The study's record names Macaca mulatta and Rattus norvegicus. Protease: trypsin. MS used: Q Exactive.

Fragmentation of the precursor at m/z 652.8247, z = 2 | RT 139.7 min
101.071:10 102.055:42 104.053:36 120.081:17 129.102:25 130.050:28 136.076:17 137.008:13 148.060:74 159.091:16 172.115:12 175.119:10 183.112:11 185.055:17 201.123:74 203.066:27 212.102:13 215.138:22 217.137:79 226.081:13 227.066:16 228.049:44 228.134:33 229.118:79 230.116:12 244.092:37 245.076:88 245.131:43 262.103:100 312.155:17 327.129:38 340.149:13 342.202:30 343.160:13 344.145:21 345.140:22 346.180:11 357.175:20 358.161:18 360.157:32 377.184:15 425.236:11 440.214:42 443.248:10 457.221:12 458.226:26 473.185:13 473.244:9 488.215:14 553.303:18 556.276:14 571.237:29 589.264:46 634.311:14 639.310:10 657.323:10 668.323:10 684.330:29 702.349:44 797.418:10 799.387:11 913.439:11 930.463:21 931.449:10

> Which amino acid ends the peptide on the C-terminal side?
Glutamate, written E.

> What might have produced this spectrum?
1. MLDQTLLDLNE - very high, 99%

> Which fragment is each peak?
y1 +E	148.060
y2 +N	262.103
b2 +ML	245.131
b3 +D	360.157
b4 +Q	488.215
b5 +T	589.264
b6 +L	702.349
b8 +LD	930.463
y1-H2O	130.050
y2-H2O	244.092
y2-NH3	245.076
y3-H2O	357.175
y3-NH3	358.161
y4-NH3	473.185
b6-H2O	684.330
b7-H2O	797.418
b8-NH3	913.439
a2	217.137
int. LD-CO	201.123
int. TL	215.138
int. LN	228.134
int. LD	229.118
int. DQT-H2O	327.129
int. LLD	342.202
int. DLN	343.160
int. DQT	345.140
int. TLLD	443.248
int. LDQT	458.226
imm Q	101.071
imm E	102.055
imm M	104.053